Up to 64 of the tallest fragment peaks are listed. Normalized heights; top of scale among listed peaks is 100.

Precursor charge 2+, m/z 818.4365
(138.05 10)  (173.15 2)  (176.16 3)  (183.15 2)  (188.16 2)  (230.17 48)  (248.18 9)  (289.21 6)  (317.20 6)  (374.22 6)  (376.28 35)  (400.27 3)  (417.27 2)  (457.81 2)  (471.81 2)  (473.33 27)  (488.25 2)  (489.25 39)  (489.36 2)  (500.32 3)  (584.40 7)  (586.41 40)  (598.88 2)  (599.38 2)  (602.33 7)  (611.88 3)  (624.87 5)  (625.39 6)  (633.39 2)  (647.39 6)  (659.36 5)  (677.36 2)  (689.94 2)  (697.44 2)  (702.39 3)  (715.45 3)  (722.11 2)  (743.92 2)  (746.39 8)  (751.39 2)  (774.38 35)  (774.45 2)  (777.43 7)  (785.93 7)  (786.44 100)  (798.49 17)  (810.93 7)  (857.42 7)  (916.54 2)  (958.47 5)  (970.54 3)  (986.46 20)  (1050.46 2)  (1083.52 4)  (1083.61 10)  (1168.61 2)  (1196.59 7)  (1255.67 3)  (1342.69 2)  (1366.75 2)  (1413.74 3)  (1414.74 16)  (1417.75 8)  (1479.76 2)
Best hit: (+229.16)-SGDLGDM(+15.99)EPLK(+229.16)
ID confidence: 0.99
Modified residues: a TMT 6/10/11-plex tag on the N-terminus, oxidation on M7 and a TMT 6/10/11-plex tag on K11
Elemental formula: C64[13C]8H120N14[15N]2O24S
Precursor mass error: -0.4 ppm
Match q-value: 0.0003
Source protein: Catenin delta-1 (CTNND1, O60716)
Observed mass: 1634.858 Da
Order taken from the database: none
Ions assigned:
(138.05 10)(unknown)  (173.15 2)(unknown)  (176.16 3)(unknown)  (183.15 2)(unknown)  (188.16 2)(unknown)  (230.17 48)(tag ion)  (248.18 9)(unknown)  (289.21 6)(a(1))  (317.20 6)(b(1))  (374.22 6)(b(2))  (376.28 35)(y(1))  (400.27 3)(unknown)  (417.27 2)(unknown)  (457.81 2)(unknown)  (471.81 2)(unknown)  (473.33 27)(unknown)  (488.25 2)(unknown)  (489.25 39)(b(3))  (489.36 2)(y(2))  (500.32 3)(unknown)  (584.40 7)(unknown)  (586.41 40)(y(3))  (598.88 2)(unknown)  (599.38 2)(unknown)  (602.33 7)(b(4))  (611.88 3)(unknown)  (624.87 5)(unknown)  (625.39 6)(unknown)  (633.39 2)(unknown)  (647.39 6)(unknown)  (659.36 5)(b(5))  (677.36 2)(unknown)  (689.94 2)(unknown)  (697.44 2)(y(4)-H2O)  (702.39 3)(unknown)  (715.45 3)(y(4))  (722.11 2)(unknown)  (743.92 2)(unknown)  (746.39 8)(a(6))  (751.39 2)(unknown)  (774.38 35)(b(6))  (774.45 2)(unknown)  (777.43 7)(unknown)  (785.93 7)(unknown)  (786.44 100)(p-CH4SO²⁺)  (798.49 17)(y(5)-CH4SO)  (810.93 7)(unknown)  (857.42 7)(b(7)-CH4SO)  (916.54 2)(unknown)  (958.47 5)(unknown)  (970.54 3)(y(7)-CH4SO)  (986.46 20)(b(8)-CH4SO)  (1050.46 2)(b(8))  (1083.52 4)(b(9)-CH4SO)  (1083.61 10)(unknown)  (1168.61 2)(unknown)  (1196.59 7)(b(10)-CH4SO)  (1255.67 3)(y(10)-CH4SO)  (1342.69 2)(unknown)  (1366.75 2)(unknown)  (1413.74 3)(unknown)  (1414.74 16)(unknown)  (1417.75 8)(unknown)  (1479.76 2)(unknown)

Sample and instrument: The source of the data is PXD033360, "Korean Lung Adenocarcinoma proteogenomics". Sample organism: Homo sapiens. Proteolysis was carried out with trypsin. Mass spectrometer Q Exactive, fragmentation HCD.